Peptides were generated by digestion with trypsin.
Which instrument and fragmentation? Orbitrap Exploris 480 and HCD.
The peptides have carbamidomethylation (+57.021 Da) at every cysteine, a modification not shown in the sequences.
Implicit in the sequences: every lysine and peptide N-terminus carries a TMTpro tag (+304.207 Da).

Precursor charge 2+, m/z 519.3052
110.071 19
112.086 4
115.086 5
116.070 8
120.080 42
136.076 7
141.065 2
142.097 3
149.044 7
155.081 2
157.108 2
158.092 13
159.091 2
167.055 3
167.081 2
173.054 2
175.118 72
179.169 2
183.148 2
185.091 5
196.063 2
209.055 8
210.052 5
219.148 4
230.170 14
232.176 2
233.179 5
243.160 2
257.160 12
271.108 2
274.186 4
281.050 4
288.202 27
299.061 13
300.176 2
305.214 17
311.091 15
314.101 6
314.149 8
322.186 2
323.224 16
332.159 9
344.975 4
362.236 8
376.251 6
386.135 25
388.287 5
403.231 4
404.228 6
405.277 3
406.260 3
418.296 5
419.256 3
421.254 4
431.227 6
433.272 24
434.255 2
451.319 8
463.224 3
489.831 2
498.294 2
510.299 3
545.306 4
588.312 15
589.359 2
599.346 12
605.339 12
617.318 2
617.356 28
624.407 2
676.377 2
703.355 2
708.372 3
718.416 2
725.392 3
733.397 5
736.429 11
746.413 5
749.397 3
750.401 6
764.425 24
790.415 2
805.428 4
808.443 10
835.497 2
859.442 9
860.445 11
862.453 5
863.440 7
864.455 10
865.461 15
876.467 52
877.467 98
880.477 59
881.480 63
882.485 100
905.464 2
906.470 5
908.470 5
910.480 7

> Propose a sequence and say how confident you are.
GAPSFVR
ID confidence: 0.90

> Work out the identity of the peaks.
175.118 = y1+; 274.186 = y2+; 421.254 = y3+; 605.339 = y5+; 676.377 = y6+; 362.236 = b1+; 433.272 = b2+; 617.356 = b4+; 764.425 = b5+; 157.108 = y1-H2O+; 158.092 = y1-NH3+; 257.160 = y2-NH3+; 404.228 = y3-NH3+; 588.312 = y5-NH3+; 599.346 = b4-H2O+; 746.413 = b5-H2O+; 405.277 = a2+; 589.359 = a4+; 736.429 = a5+; 510.299 = precursor-H2O++; 314.149 = int PSF-H2O; 332.159 = int PSF; 431.227 = int PSFV; 112.086 = imm. R-NH3; 120.080 = imm. F; 305.214 = whole tag

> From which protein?
Eukaryotic translation initiation factor 2A (EIF2A, Q9BY44), residues 193 to 199.

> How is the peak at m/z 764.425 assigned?
What appears at m/z 764.425 is b5+, namely the first 5 residues (GAPSF), charge 1+.